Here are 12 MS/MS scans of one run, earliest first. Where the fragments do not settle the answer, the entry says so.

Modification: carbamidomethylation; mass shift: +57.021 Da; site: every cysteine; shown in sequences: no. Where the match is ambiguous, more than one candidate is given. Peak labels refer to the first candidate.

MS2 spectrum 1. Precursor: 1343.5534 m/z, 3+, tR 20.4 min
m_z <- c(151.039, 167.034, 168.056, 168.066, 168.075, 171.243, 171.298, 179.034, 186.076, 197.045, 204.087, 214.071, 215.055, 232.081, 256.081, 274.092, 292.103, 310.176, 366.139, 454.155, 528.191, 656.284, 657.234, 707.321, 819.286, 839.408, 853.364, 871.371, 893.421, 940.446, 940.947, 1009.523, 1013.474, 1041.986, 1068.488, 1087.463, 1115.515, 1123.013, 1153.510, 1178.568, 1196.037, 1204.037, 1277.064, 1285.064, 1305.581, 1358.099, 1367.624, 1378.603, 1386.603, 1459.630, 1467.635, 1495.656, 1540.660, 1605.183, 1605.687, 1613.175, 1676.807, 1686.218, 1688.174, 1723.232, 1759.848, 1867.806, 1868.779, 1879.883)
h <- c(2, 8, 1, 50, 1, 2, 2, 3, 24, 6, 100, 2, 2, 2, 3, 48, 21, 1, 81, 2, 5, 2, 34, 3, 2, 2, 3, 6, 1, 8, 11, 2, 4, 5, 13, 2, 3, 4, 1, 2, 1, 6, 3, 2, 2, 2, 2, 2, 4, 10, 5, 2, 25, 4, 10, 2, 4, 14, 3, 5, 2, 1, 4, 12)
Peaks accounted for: 204.087 HexNAc oxonium, 366.139 HexHexNAc oxonium, 168.066 HexNAc-2H2O oxonium, 274.092 NeuAc-H2O oxonium, 657.234 HexHexNAcNeuAc oxonium, 186.076 HexNAc-H2O oxonium, 292.103 NeuAc oxonium, 1879.883 Y1, 940.947 Y1^2+ isotope, 940.446 Y1^2+, 871.371 b8, 1204.037 Y4^2+, 1041.986 Y2^2+, 528.191 Hex2HexNAc oxonium, 1013.474 Y1+Fuc^2+, 1123.013 Y3^2+, 1676.807 Y0, 853.364 b8-H2O, 1285.064 Y5^2+, 656.284 b6, 1367.624 b13, 310.176 y2, 1153.510 b11
Peptide candidates: {"VTACHSSQPN(HexNAc4Hex5Fuc1NeuAc2)ATLYK with an M+1 precursor": "90%"}

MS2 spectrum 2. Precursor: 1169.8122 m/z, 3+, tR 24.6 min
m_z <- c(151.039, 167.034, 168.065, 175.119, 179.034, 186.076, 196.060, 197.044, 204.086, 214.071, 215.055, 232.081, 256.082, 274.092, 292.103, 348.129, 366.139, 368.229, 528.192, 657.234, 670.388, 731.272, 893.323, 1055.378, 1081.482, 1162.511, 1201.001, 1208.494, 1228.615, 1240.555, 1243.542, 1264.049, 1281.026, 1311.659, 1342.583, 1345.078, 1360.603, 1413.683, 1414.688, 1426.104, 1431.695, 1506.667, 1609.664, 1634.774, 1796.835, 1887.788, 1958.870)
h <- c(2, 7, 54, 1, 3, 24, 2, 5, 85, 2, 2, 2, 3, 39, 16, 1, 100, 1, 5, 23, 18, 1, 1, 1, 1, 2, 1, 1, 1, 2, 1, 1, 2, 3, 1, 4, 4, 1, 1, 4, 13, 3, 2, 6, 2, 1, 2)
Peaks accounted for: 366.139 HexHexNAc oxonium, 204.086 HexNAc oxonium, 168.065 HexNAc-2H2O oxonium, 274.092 NeuAc-H2O oxonium, 186.076 HexNAc-H2O oxonium, 657.234 HexHexNAcNeuAc oxonium, 670.388 y6, 292.103 NeuAc oxonium, 1431.695 Y1, 1634.774 Y2, 528.192 Hex2HexNAc oxonium, 1958.870 Y4, 1796.835 Y3, 175.119 y1, 1228.615 Y0, 368.229 y3-NH3
Peptide candidates: {"EN(HexNAc5Hex6NeuAc1)ISDPTSPLR": "90%"}

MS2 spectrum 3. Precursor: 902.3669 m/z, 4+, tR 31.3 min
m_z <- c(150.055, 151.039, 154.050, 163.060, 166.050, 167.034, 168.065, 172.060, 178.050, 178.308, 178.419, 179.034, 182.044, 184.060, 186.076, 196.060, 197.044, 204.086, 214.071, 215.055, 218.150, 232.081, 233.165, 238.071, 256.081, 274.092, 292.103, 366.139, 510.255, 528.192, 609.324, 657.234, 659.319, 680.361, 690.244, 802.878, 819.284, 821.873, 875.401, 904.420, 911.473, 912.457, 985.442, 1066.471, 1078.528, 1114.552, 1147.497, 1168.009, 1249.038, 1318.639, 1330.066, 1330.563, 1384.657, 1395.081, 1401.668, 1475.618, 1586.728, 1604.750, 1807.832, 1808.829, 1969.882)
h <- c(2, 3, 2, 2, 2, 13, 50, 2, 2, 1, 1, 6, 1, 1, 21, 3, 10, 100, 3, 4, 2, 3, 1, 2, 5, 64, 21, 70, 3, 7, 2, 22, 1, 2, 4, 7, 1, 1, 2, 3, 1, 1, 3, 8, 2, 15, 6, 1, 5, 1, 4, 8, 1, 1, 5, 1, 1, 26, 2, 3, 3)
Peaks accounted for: 204.086 HexNAc oxonium, 366.139 HexHexNAc oxonium, 274.092 NeuAc-H2O oxonium, 168.065 HexNAc-2H2O oxonium, 1604.750 Y1, 657.234 HexHexNAcNeuAc oxonium, 186.076 HexNAc-H2O oxonium, 292.103 NeuAc oxonium, 1066.471 Y4^2+, 528.192 Hex2HexNAc oxonium, 802.878 Y1^2+, 1147.497 Y5^2+, 1401.668 Y0, 985.442 Y3^2+, 510.255 y4, 904.420 Y2^2+, 1969.882 Y3, 1808.829 Y2 isotope, 1807.832 Y2, 680.361 y6, 609.324 y5, 218.150 y2, 875.401 b8-NH3, 912.457 y8, 233.165 a2
Peptide candidates: {"FLN(HexNAc4Hex5NeuAc2)DTMAVYEAK": "90%"}

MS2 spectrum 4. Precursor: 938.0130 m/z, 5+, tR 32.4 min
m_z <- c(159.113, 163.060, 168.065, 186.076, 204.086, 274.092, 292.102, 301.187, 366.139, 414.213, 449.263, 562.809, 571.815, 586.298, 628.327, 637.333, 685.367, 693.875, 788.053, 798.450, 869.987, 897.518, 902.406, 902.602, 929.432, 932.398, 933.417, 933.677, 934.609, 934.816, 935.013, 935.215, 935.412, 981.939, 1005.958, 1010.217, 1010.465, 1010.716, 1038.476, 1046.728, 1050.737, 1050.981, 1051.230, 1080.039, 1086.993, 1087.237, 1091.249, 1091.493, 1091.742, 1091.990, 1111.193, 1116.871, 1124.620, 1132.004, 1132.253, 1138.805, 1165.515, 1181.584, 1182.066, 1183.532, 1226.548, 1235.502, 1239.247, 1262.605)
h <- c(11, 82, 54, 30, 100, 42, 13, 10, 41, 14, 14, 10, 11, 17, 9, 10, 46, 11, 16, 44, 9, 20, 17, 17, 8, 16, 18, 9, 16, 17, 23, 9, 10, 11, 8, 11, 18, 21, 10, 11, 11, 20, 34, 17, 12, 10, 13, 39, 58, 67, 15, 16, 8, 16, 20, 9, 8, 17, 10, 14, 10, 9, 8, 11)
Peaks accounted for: 204.086 HexNAc oxonium, 168.065 HexNAc-2H2O oxonium, 685.367 b6, 798.450 b7, 366.139 HexHexNAc oxonium, 186.076 HexNAc-H2O oxonium, 1010.716 Y5^4+ 2nd isotope, 897.518 b8, 1010.465 Y5^4+ isotope, 933.417 y9, 586.298 b5, 1116.871 Y1^3+, 414.213 b3, 449.263 b8^2+, 1010.217 Y5^4+, 693.875 b13^2+, 571.815 b11^2+, 637.333 b12^2+, 562.809 b11-H2O^2+, 628.327 b12-H2O^2+, 1124.620 b11-H2O
Peptide candidates: {"YLHTAVIVSGTMLVFGGNTHNDTSMSHGAK carrying about 1541 Da of N-glycan of unsettled composition": "90%"}

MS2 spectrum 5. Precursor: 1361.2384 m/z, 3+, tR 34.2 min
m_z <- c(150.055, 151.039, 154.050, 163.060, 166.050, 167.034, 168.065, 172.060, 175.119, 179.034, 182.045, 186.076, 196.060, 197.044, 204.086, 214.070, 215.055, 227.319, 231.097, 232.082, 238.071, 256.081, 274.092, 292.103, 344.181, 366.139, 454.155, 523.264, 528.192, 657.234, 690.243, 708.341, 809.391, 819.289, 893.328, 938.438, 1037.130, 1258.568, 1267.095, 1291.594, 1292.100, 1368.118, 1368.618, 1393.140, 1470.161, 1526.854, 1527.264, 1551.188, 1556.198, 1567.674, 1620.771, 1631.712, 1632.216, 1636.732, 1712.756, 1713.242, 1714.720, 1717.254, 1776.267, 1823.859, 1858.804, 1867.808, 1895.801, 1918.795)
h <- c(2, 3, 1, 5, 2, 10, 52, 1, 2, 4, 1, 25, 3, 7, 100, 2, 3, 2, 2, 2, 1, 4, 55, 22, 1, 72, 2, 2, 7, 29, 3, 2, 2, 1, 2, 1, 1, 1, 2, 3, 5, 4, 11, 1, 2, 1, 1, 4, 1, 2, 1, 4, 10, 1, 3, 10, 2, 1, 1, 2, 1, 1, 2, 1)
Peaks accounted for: 204.086 HexNAc oxonium, 366.139 HexHexNAc oxonium, 274.092 NeuAc-H2O oxonium, 168.065 HexNAc-2H2O oxonium, 657.234 HexHexNAcNeuAc oxonium, 186.076 HexNAc-H2O oxonium, 292.103 NeuAc oxonium, 1368.618 Y1^2+ isotope, 1632.216 Y4^2+ isotope, 528.192 Hex2HexNAc oxonium, 1631.712 Y4^2+, 1368.118 Y1^2+, 708.341 y6, 523.264 y4, 175.119 y1, 231.097 b2, 809.391 y7, 344.181 b3, 1620.771 y15, 938.438 y8
Peptide candidates: {"TELFSSSCPGGIMLN(HexNAc3Hex4NeuAc1)ETGQGYQR with an M+1 precursor": "90%"}

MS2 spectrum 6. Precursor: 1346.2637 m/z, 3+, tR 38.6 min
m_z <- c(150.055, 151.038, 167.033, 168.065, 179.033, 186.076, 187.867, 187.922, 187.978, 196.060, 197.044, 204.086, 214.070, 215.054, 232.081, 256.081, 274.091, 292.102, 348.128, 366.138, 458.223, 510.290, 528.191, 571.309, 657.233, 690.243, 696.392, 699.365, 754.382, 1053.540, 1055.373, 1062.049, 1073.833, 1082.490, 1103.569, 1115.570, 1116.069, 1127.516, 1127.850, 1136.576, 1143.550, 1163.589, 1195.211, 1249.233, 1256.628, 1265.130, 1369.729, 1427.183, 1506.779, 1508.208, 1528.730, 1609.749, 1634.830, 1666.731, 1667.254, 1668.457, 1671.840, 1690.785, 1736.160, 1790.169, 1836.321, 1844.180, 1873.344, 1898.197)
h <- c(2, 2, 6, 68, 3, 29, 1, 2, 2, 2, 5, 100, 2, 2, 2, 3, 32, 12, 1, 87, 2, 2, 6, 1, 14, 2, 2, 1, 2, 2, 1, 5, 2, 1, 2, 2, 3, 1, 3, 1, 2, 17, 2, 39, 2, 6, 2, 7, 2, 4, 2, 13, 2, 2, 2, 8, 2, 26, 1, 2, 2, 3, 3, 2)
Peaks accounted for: 204.086 HexNAc oxonium, 366.138 HexHexNAc oxonium, 168.065 HexNAc-2H2O oxonium, 274.091 NeuAc-H2O oxonium, 186.076 HexNAc-H2O oxonium, 1163.589 Y1^2+, 657.233 HexHexNAcNeuAc oxonium, 292.102 NeuAc oxonium, 1427.183 Y4^2+, 528.191 Hex2HexNAc oxonium, 1265.130 Y2^2+, 1062.049 Y0^2+, 1508.208 Y5^2+, 1143.550 b10, 1634.830 b14, 458.223 b4, 754.382 y6, 1256.628 b11, 1506.779 b13, 1369.729 b12, 571.309 b5, 699.365 b6
Peptide candidates: {"VDKDLQSLEDILHQVEN(HexNAc4Hex5NeuAc1)K": "90%"}

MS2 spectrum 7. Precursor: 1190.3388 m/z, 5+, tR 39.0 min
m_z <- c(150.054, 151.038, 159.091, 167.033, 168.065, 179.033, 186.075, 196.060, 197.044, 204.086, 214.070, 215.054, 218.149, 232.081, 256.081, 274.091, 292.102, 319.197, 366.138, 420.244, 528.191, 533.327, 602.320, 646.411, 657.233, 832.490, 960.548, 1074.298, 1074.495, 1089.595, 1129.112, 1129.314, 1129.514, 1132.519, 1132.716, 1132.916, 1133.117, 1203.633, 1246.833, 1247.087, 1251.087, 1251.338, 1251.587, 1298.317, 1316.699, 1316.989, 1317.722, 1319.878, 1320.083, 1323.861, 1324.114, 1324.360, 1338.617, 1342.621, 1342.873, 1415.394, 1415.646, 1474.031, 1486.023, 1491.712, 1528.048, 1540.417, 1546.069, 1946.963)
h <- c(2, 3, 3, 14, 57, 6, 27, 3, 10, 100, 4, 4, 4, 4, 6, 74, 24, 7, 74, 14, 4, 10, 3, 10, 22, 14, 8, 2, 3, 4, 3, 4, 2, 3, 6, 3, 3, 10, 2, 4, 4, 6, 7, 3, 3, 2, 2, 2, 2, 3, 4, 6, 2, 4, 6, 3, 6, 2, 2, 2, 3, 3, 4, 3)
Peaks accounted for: none made
Peptide candidates: no peptide assigned

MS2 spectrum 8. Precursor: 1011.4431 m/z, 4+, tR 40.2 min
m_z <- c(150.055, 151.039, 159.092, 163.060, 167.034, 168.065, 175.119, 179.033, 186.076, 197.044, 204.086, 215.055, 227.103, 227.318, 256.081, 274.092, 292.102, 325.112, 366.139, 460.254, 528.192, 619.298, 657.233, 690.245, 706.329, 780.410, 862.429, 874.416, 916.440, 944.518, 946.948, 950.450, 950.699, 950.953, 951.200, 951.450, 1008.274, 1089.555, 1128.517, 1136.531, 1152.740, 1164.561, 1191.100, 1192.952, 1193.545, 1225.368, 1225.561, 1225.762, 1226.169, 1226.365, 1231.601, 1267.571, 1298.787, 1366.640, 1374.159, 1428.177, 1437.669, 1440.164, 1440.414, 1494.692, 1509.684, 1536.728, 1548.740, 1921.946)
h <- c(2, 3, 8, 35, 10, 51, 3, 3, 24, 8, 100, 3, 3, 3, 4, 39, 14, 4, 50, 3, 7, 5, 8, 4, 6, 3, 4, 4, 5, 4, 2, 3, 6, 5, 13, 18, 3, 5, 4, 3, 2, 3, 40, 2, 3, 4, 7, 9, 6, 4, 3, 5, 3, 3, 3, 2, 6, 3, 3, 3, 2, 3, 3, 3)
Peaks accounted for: 204.086 HexNAc oxonium, 168.065 HexNAc-2H2O oxonium, 366.139 HexHexNAc oxonium, 1191.100 Y1^2+, 186.076 HexNAc-H2O oxonium, 528.192 Hex2HexNAc oxonium, 706.329 y6, 1089.555 Y0^2+, 619.298 y5, 944.518 b10, 175.119 y1, 460.254 b5
Peptide candidates: {"AGAFLGLTNVAVMNLSGNCLR, glycosylated (about 1865 Da of glycan, composition uncertain)": "90%"}

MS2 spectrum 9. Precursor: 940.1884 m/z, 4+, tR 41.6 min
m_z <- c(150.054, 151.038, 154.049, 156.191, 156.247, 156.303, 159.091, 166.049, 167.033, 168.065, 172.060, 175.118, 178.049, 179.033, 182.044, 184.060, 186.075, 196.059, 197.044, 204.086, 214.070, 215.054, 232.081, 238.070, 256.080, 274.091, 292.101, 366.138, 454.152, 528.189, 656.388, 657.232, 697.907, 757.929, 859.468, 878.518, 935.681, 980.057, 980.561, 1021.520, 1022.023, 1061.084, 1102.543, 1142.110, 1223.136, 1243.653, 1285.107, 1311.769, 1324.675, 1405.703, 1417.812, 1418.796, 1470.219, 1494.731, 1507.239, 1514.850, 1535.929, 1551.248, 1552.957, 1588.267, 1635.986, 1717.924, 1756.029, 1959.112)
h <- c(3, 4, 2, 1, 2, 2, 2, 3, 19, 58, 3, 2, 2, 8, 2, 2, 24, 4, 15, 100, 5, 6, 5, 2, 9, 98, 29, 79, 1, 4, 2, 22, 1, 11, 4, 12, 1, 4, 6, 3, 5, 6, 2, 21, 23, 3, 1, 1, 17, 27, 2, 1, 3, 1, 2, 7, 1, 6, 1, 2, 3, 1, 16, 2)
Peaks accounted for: none made
Peptide candidates: no confident match

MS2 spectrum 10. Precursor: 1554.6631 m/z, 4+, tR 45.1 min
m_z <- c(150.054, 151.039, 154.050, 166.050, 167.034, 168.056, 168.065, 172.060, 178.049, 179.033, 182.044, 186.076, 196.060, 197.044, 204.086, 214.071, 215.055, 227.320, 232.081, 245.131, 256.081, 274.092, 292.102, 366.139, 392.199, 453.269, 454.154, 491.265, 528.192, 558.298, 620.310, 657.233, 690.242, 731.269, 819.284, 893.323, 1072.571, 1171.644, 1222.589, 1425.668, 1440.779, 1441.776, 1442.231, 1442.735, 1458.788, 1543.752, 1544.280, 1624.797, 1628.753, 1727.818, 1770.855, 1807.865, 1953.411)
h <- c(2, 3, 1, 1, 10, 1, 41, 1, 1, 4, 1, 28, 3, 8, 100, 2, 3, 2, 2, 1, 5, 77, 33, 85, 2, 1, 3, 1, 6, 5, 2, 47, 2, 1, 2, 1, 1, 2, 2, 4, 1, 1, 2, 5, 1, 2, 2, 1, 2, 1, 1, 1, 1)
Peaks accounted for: 204.086 HexNAc oxonium, 366.139 HexHexNAc oxonium, 274.092 NeuAc-H2O oxonium, 657.233 HexHexNAcNeuAc oxonium, 168.065 HexNAc-2H2O oxonium, 292.102 NeuAc oxonium, 186.076 HexNAc-H2O oxonium, 528.192 Hex2HexNAc oxonium, 1442.735 Y1^2+ isotope, 1442.231 Y1^2+, 392.199 b3, 1171.644 b10, 1222.589 y12, 620.310 b5, 453.269 int. EPIL, 245.131 b2, 1624.797 Y3^2+, 1072.571 b9, 1441.776 b13-H2O isotope, 1440.779 b13-H2O, 491.265 b4, 1458.788 b13
Peptide candidates: {"MLFVEPILEVSSLPTTNSTTNSATK with an N-glycan of about 3535 Da, composition not settled": "90%"}

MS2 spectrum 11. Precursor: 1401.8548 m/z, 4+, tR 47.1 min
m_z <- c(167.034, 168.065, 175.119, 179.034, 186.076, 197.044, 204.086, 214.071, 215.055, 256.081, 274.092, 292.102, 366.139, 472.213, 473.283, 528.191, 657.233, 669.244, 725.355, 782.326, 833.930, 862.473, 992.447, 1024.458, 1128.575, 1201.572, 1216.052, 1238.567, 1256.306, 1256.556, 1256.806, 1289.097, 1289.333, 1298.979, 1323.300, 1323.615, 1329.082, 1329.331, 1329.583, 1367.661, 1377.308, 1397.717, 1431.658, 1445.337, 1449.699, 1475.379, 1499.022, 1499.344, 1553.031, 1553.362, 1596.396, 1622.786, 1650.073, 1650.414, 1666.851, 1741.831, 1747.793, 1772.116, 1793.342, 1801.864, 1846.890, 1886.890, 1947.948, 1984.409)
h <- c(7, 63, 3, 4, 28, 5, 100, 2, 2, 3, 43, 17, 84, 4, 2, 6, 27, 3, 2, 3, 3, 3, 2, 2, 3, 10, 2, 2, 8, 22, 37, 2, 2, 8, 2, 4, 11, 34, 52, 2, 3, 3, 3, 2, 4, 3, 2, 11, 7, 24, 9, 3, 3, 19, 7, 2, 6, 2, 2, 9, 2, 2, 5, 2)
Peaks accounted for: none made
Peptide candidates: no confident match

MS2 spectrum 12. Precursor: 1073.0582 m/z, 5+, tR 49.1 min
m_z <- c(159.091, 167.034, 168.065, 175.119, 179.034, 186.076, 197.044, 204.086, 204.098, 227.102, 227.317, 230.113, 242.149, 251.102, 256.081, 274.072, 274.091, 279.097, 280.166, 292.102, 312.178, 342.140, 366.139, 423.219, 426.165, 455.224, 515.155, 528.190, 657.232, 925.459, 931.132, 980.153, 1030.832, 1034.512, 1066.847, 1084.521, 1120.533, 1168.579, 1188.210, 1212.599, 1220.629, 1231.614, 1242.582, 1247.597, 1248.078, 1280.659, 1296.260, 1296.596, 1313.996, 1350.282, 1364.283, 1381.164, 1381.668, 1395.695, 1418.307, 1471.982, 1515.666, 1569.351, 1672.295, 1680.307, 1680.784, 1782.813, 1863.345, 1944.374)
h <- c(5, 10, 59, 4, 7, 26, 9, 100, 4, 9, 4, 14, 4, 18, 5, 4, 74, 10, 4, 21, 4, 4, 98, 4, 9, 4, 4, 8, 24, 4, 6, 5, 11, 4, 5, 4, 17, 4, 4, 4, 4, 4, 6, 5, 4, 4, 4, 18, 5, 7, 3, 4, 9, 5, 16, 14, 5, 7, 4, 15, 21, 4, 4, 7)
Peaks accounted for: none made
Peptide candidates: unknown

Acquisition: Tissue samples come in paired C and N pieces from nine donors (G2–G10), possibly cancer and adjacent normal tissue. Plasma and RB samples were processed in triplicate with additional pretreatment variants (SMSC, RPR). Conditions of this sample: material: plasma. Proteolysis was carried out with trypsin. Note that fragmentation was by HCD.